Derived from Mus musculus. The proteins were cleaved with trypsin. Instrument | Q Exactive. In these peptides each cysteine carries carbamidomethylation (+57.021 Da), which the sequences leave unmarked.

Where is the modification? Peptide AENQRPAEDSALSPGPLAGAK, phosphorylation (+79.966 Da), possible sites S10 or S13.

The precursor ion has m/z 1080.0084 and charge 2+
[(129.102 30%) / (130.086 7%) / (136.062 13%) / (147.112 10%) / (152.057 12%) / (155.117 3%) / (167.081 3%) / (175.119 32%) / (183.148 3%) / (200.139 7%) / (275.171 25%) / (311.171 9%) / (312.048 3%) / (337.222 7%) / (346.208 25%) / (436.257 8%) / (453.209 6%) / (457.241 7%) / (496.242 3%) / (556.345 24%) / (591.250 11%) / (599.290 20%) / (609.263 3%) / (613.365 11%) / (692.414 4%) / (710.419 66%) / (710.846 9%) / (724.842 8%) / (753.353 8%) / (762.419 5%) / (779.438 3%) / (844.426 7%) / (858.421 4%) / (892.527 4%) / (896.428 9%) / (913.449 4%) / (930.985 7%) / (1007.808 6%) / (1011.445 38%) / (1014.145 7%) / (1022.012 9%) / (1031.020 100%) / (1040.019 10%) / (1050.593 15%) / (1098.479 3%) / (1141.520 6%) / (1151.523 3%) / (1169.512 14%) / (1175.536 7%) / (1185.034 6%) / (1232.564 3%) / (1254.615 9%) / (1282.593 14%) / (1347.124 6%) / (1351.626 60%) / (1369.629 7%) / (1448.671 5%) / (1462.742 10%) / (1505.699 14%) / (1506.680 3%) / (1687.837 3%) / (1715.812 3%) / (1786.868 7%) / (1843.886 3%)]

The site turns out to be S13: AENQRPAEDSALS(+79.97)PGPLAGAK. S13, not S10, is consistent with b10 at 1098.479, b11 at 1169.512 and b12 at 1282.593.

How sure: very strong
What each peak is: y1-H2O 129.102, y1-NH3 130.086, y1 147.112, y2-H2O 200.139, y3 275.171, y4 346.208, int(PGPLA) 436.257, y6 556.345, b5 599.290, y7 613.365, y8 710.419, b14-H3PO4++ 724.842, b15-H3PO4++ 753.353, y9-H3PO4 779.438, b17-H3PO4++ 858.421, y10-H3PO4 892.527, b8 896.428, y19-H3PO4++ 930.985, b9 1011.445, p-H3PO4++ 1031.020, y12-H3PO4 1050.593, b10 1098.479, a11 1141.520, b11 1169.512, b12 1282.593, b13-H3PO4 1351.626, b14-H3PO4 1448.671, y16-H3PO4 1462.742, b15-H3PO4 1505.699, b18-H3PO4 1786.868, b19-H3PO4 1843.886